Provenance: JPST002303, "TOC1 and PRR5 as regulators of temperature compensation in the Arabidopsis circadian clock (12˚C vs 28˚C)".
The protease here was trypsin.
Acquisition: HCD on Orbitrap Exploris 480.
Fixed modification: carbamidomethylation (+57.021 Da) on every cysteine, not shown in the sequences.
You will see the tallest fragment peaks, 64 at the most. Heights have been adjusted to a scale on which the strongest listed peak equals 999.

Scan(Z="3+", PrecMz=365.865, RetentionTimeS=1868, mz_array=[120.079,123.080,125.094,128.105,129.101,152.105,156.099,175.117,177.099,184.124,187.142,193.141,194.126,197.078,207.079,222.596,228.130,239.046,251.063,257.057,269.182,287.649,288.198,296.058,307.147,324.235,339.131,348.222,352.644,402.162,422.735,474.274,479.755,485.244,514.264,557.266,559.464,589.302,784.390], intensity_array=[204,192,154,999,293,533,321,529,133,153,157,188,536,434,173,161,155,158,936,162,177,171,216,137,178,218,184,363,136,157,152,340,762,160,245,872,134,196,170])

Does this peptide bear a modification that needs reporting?
No, none.

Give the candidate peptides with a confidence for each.
HNVRDWLR (prob. 99%)

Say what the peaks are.
y7(2+) at 479.76, y1 at 175.12, y3 at 474.27, y2 at 288.20, y4 at 589.30, y6(2+) at 422.74